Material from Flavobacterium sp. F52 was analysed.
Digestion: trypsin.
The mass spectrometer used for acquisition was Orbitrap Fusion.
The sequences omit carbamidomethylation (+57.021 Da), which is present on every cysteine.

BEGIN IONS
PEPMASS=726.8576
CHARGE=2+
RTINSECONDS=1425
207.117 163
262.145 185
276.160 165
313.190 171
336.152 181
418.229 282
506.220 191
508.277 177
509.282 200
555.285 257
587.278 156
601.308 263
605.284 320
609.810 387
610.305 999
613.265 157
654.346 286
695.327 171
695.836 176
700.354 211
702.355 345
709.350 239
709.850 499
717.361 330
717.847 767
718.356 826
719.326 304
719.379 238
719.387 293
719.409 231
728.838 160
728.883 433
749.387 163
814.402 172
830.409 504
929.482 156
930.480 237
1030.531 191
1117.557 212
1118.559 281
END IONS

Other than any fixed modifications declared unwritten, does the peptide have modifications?
No, there is none to report.

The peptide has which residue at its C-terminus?
Lysine, symbol K.

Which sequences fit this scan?
SFTSTVQFHGVDK (99%)

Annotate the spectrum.
mz,ion
418.229,y4
555.285,y5
702.355,y6
830.409,y7
929.482,y8
1030.531,y9
1117.557,y10
609.810,y11²⁺
336.152,b3
506.220,b5-H2O
605.284,b6-H2O
587.278,b11-H2O²⁺
717.847,parent-H2O²⁺
718.356,parent-NH3²⁺
1118.559,y10+i

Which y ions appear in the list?
y4, y5, y6, y7, y8, y9, y10 and y11.